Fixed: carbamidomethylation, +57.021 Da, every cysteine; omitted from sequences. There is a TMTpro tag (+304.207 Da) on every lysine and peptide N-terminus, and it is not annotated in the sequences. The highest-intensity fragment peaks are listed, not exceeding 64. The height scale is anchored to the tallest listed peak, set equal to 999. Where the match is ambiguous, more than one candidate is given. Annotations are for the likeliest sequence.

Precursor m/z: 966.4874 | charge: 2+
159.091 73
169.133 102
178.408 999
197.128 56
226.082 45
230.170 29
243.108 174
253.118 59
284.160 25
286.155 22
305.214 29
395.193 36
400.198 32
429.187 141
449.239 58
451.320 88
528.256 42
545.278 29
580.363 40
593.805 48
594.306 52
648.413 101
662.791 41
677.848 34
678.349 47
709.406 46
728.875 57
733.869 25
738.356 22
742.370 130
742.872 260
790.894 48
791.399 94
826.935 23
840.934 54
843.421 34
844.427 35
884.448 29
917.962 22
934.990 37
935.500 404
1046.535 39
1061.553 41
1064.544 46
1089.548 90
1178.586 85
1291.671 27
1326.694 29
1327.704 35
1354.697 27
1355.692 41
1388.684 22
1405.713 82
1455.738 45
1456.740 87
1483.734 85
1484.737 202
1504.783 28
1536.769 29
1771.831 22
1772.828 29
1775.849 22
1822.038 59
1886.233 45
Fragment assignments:
y2 +SF 253.118
y4 +PV 449.239
y8 843.421
b7 1089.548
b7^2+ 545.278
b8^2+ +P 593.805
b10 +PA 1354.697
b10^2+ 677.848
b11 +E 1483.734
b11^2+ 742.370
b12^2+ +P 790.894
a7 1061.553
a10 1326.694
a11 1455.738
intact tag 305.214
b8^2+ isotope 594.306
b10^2+ isotope 678.349
y8 isotope 844.427
a10 isotope 1327.704
b10 isotope 1355.692
Interpretation: ERPGSEEPPAEPVSF
Conf.: favoured, 65%
Could also be: nothing close

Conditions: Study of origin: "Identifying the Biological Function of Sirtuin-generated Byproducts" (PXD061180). The sample under study is from Homo sapiens. Experimental condition: strain: HCT116; material: cell lysate; extract: soluble fraction after 48-58 °C heat gradient; multiplexed treatments: water control, O-acetyl-ADP-ribose, ADP-ribose, nicotinamide, NAD, AMP (1 mM each). Digested with trypsin. Note that the data were acquired on Orbitrap Fusion Lumos with HCD fragmentation.